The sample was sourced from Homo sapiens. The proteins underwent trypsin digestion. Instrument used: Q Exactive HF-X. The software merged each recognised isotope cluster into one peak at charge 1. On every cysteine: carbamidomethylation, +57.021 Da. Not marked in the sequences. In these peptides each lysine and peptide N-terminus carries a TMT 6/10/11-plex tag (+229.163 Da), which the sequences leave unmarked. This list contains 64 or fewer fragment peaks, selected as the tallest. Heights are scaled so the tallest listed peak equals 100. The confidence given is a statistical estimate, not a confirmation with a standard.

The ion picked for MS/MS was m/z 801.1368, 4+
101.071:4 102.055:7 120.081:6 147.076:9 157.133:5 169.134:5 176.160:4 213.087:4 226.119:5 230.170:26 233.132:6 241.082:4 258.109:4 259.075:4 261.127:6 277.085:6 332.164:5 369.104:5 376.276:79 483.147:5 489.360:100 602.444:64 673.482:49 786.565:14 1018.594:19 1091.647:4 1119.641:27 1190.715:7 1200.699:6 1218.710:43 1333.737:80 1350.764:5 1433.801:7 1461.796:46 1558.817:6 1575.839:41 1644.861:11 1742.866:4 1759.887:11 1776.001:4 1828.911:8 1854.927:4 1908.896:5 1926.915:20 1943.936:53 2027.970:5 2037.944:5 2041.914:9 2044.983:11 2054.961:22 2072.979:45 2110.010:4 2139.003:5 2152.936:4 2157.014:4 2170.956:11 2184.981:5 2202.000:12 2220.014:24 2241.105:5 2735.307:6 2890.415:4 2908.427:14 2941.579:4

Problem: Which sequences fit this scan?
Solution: SKQSETVDQNS(ph)DS(ph)DEM(ox)LAILK
Posterior probability: 99%

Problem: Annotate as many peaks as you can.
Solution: Q immonium = 101.071, E immonium = 102.055, whole tag = 230.170, internal-M(ox)L-CO = 233.132, internal-EM(ox)-H2O = 259.075, internal-M(ox)L = 261.127, internal-EM(ox) = 277.085, internal-M(ox)LA = 332.164, y1 = 376.276, y2 = 489.360, y3 = 602.444, y4 = 673.482, y5 = 786.565, b5 = 1018.594, a6 = 1091.647, b6 = 1119.641, a7 = 1190.715, b7-H2O = 1200.699, b7 = 1218.710, b8 = 1333.737, a9 = 1433.801, b9 = 1461.796, b10-NH3 = 1558.817, b10 = 1575.839, b11-H3PO4 = 1644.861, b12-H3PO4 = 1759.887, b14-H3PO4 = 2041.914, b15-H3PO4 = 2170.956